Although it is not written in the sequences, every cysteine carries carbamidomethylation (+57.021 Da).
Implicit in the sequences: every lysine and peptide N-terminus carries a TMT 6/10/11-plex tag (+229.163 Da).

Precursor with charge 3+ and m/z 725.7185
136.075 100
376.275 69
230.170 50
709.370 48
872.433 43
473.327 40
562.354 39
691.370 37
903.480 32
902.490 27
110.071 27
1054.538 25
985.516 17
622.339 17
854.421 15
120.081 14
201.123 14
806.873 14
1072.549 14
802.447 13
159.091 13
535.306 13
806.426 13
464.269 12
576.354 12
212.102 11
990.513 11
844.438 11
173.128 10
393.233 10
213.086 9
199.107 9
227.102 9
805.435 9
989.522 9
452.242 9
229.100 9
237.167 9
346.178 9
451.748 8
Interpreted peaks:
mz,ion
376.28,y1
562.35,y2
805.44,y4
902.49,y5
451.75,y5 2+
989.52,y6
393.23,b1
464.27,b2
535.31,b3
622.34,b4
709.37,b5
872.43,b6
985.52,b7
1072.55,b8
854.42,b6-H2O
1054.54,b8-H2O
844.44,a6
173.13,int. LS-CO
201.12,int. LS
212.10,int. PN
136.08,immonium Y
159.09,immonium W
230.17,tag ion
Best hit: YAASSYLSLSPNEWK selected as M+1
Certainty: low
Lower-ranked matches: YAASSYLSLSPN[+0.9840]EWK, very low
Either deamidation, or the instrument picked a heavier isotope.
Observed mass: 2174.134 Da (M+1 peak)

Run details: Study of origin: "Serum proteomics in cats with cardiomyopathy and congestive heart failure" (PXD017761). The sample originates from Felis catus. Sample conditions: material: serum. Protease for the digest: trypsin. For these measurements the instrument was Q Exactive.